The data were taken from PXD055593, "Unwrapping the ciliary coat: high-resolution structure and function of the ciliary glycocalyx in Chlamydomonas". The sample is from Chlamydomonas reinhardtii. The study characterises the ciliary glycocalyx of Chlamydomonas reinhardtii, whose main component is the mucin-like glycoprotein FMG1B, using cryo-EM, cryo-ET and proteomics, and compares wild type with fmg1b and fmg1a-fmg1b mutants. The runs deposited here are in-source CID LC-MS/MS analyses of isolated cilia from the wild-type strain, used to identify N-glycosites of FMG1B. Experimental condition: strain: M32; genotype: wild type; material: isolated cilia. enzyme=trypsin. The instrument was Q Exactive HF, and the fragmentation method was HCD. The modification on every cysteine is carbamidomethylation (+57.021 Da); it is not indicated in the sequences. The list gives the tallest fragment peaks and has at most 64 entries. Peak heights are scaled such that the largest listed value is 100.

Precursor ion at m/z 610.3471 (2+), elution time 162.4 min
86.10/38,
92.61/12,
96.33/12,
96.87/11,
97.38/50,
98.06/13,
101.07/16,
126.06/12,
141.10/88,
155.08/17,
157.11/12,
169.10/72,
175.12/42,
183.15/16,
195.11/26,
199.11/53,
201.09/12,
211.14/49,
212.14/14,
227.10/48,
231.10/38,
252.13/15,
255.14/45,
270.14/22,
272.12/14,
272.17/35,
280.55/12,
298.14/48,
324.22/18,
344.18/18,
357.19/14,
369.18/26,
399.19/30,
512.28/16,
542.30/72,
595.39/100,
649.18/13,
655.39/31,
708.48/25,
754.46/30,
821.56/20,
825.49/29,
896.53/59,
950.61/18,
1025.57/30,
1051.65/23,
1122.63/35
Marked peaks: 175.12 y1+ +R, 542.30 y5+, 655.39 y6+ +L, 754.46 y7+ +V, 825.49 y8+ +A, 896.53 y9+ +A, 1025.57 y10+ +E, 1122.63 y11+ +P, 195.11 b2+ +PP, 157.11 y1-H2O+, 357.19 y3-NH3+, 272.12 int EAA, 298.14 int PEA, 369.18 int PEAA, 86.10 imm(L/I), 101.07 imm(Q)
Interpretation: PPEAAVLPAAQR [99%]
Modifications: none | Chemical formula: C54H90N16O16 | Calculated monoisotopic mass: 1218.6721 Da | Explained intensity: 36% | Bonds covered: 8 of 11 | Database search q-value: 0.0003 | Protein: EF-hand domain-containing protein (CHLRE_16g693204v5, A0A2K3CSE6) | Residues: 365-376 | Protein's organism: Chlamydomonas reinhardtii | Precursor neutral mass: 1218.680 Da | Termini: one end was not made by the enzyme | Stretches of unproven order: P8-Q11